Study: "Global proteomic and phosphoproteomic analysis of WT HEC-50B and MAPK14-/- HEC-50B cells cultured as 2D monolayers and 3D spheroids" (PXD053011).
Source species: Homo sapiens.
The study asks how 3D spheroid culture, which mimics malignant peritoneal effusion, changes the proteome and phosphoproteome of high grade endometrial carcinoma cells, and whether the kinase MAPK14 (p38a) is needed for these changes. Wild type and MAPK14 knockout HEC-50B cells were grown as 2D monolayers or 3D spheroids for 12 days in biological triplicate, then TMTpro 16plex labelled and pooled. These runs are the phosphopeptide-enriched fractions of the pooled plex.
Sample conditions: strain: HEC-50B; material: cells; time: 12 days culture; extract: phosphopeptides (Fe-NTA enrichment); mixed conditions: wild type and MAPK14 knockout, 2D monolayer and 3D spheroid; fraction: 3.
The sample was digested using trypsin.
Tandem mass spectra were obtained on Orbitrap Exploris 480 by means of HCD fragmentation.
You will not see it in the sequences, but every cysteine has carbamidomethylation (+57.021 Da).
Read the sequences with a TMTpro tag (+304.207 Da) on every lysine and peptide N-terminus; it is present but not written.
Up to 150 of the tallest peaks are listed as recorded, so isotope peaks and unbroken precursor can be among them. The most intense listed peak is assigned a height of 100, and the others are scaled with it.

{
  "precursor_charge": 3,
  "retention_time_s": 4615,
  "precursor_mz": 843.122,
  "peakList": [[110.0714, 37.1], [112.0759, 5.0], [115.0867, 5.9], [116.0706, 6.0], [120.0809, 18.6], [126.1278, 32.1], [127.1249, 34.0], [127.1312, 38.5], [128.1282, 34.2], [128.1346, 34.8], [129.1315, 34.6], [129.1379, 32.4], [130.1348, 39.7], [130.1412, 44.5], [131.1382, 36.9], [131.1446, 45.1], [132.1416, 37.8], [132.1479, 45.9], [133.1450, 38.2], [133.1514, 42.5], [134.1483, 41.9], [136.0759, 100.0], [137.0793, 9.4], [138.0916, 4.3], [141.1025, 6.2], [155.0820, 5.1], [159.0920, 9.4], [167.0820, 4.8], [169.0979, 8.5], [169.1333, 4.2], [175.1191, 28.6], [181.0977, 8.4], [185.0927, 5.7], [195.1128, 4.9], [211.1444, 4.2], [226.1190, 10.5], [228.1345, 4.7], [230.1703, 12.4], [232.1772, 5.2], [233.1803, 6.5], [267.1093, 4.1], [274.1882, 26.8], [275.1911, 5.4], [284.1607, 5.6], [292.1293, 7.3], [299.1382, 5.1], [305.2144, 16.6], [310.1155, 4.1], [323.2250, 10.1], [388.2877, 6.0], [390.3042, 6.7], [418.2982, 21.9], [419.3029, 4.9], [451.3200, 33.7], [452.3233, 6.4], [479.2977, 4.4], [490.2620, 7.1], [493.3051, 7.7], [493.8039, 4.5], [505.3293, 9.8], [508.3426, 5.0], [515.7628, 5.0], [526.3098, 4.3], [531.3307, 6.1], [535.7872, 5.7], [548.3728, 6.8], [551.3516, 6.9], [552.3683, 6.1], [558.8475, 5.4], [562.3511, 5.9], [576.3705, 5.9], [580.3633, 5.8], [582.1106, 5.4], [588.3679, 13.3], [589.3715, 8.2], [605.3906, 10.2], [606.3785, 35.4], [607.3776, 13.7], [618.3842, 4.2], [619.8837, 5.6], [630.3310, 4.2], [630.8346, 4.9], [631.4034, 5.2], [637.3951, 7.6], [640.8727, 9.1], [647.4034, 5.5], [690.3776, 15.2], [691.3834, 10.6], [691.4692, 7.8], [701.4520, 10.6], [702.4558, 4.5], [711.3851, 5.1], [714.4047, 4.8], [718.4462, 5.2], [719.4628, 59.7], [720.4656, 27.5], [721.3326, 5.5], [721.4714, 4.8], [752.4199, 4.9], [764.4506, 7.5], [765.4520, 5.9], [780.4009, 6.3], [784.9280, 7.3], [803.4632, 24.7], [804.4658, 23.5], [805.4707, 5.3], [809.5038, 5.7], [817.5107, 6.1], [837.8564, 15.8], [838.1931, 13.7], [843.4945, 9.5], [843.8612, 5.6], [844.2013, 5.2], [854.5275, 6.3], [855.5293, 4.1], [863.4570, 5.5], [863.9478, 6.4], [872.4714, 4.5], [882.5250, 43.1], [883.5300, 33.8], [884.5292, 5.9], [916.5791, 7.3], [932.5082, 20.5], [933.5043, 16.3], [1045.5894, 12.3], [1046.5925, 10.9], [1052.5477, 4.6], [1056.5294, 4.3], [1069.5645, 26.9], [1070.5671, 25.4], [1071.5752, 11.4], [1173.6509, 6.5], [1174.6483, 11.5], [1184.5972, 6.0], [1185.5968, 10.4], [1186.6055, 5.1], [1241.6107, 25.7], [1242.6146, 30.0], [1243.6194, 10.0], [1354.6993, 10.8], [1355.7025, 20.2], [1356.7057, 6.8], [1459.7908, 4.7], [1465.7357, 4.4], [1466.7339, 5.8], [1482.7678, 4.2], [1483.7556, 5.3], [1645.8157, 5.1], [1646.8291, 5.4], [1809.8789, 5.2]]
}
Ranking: {"ISTLYYQLGDHELSLSEVR": "firm"}
Elemental formula: C107[13C]7H180N26[15N]2O36 | Bond coverage: 16 of 18 | Organism: Homo sapiens | Neutral mass: 2526.344 Da
Assigned peaks: [(175.1191, "y1"), (274.1882, "y2"), (490.2620, "y4"), (690.3776, "y6"), (803.4632, "y7"), (932.5082, "y8"), (1069.5645, "y9"), (1184.5972, "y10"), (1241.6107, "y11"), (1354.6993, "y12"), (1482.7678, "y13"), (1645.8157, "y14"), (418.2982, "b1"), (505.3293, "b2"), (606.3785, "b3"), (719.4628, "b4"), (882.5250, "b5"), (1045.5894, "b6"), (1173.6509, "b7"), (1052.5477, "y9-17"), (1465.7357, "y13-17"), (588.3679, "b3-18"), (701.4520, "b4-18"), (390.3042, "a1"), (691.4692, "a4"), (854.5275, "a5"), (267.1093, "HE internal"), (292.1293, "YQ internal"), (310.1155, "GDH internal"), (110.0714, "imm(H)"), (136.0759, "imm(Y)"), (305.2144, "whole tag"), (126.1278, "reporter"), (127.1249, "reporter"), (127.1312, "reporter"), (128.1282, "reporter"), (128.1346, "reporter"), (129.1315, "reporter"), (129.1379, "reporter"), (130.1348, "reporter"), (130.1412, "reporter"), (131.1382, "reporter"), (131.1446, "reporter"), (132.1416, "reporter"), (132.1479, "reporter"), (133.1450, "reporter"), (133.1514, "reporter"), (134.1483, "reporter"), (137.0793, "imm(Y) isotope"), (275.1911, "y2 isotope"), (419.3029, "b1 isotope"), (589.3715, "b3-18 isotope"), (607.3776, "b3 isotope"), (691.3834, "y6 isotope"), (702.4558, "b4-18 isotope"), (720.4656, "b4 isotope"), (721.4714, "b4 2nd isotope"), (804.4658, "y7 isotope"), (805.4707, "y7 2nd isotope"), (855.5293, "a5 isotope"), (883.5300, "b5 isotope"), (884.5292, "b5 2nd isotope"), (933.5043, "y8 isotope"), (1046.5925, "b6 isotope"), (1070.5671, "y9 isotope"), (1071.5752, "y9 2nd isotope"), (1242.6146, "y11 isotope"), (1243.6194, "y11 2nd isotope"), (1466.7339, "y13-17 isotope"), (1646.8291, "y14 isotope")]